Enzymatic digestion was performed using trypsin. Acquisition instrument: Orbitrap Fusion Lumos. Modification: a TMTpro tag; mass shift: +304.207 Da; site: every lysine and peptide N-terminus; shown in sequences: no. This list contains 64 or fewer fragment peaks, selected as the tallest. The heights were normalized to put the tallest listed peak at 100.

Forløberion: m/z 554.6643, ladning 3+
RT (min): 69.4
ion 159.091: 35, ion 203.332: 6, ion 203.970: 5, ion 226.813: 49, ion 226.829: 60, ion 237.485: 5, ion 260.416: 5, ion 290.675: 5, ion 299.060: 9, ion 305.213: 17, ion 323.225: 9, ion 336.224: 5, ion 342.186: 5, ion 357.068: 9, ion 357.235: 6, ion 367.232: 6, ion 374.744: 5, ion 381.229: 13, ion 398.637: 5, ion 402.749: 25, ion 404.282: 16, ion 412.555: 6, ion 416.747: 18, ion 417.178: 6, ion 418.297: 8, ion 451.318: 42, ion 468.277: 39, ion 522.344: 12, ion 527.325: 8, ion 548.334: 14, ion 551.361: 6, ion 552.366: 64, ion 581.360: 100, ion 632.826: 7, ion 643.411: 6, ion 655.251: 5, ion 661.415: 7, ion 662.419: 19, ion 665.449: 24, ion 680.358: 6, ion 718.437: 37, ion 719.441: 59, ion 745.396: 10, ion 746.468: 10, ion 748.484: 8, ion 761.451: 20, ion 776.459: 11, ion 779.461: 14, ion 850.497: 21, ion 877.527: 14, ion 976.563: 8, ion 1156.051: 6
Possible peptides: {"YLPTAM[Oxidation]LTK": 0.99}
Molecular formula: C64[13C]14H130N12[15N]4O20S
Calculated mass: 1660.9719 Da
Error: -0.5 ppm
Matched intensity: 39%
Backbone bonds with an ion: 7 of 8
Measured neutral mass: 1660.971 Da
Order not fixed by the main ion series: P3-T4
Peak annotations:
ion 159.091: 35 none, ion 203.332: 6 none, ion 203.970: 5 none, ion 226.813: 49 none, ion 226.829: 60 none, ion 237.485: 5 none, ion 260.416: 5 none, ion 290.675: 5 none, ion 299.060: 9 none, ion 305.213: 17 cleaved tag, ion 323.225: 9 none, ion 336.224: 5 none, ion 342.186: 5 none, ion 357.068: 9 none, ion 357.235: 6 none, ion 367.232: 6 none, ion 374.744: 5 none, ion 381.229: 13 none, ion 398.637: 5 none, ion 402.749: 25 none, ion 404.282: 16 none, ion 412.555: 6 none, ion 416.747: 18 none, ion 417.178: 6 int. PTAM[Oxidation], ion 418.297: 8 none, ion 451.318: 42 y1+, ion 468.277: 39 b1+, ion 522.344: 12 none, ion 527.325: 8 none, ion 548.334: 14 none, ion 551.361: 6 none, ion 552.366: 64 y2+, ion 581.360: 100 b2+, ion 632.826: 7 none, ion 643.411: 6 none, ion 655.251: 5 none, ion 661.415: 7 none, ion 662.419: 19 none, ion 665.449: 24 y3+, ion 680.358: 6 none, ion 718.437: 37 none, ion 719.441: 59 none, ion 745.396: 10 none, ion 746.468: 10 none, ion 748.484: 8 y4-CH4SO+, ion 761.451: 20 b4-H2O+, ion 776.459: 11 none, ion 779.461: 14 b4+, ion 850.497: 21 b5+, ion 877.527: 14 none, ion 976.563: 8 none, ion 1156.051: 6 none